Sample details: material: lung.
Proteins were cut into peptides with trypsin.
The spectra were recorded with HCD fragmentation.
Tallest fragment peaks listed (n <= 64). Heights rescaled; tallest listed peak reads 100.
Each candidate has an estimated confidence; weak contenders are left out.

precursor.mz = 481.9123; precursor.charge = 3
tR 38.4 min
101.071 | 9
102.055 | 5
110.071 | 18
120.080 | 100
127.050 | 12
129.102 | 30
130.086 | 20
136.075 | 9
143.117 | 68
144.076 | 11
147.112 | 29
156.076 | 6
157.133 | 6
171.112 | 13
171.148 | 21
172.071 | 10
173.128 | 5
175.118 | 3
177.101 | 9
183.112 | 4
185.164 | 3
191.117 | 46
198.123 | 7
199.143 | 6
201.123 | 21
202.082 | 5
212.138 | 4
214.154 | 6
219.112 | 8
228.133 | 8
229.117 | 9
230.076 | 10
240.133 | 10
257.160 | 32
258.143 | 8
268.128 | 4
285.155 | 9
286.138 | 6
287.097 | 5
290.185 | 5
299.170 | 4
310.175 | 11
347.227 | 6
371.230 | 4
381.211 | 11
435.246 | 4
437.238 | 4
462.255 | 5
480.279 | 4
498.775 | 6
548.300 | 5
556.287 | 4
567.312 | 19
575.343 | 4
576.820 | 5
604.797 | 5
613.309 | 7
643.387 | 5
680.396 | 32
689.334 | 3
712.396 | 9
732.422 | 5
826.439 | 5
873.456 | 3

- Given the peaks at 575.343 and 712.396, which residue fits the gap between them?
  A residue mass of 137.059, that of histidine (H), matches the observed gap of 137.053.

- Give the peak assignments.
  110.071 [imm. H] | 120.080 [imm. F] | 129.102 [y1-H2O] | 130.086 [y1-NH3] | 147.112 [y1] | 191.117 [a2] | 219.112 [b2] | 285.155 [int GLN] | 286.138 [int DGL] | 287.097 [int NDG] | 347.227 [y3] | 462.255 [y4] | 498.775 [y9++] | 556.287 [y10++] | 575.343 [y5] | 604.797 [y11-NH3++] | 613.309 [y11++] | 712.396 [y6] | 826.439 [y7]

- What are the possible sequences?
  AFNDGLNHLDSLK
Match confidence: high, 99%

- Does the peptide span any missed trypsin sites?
  No.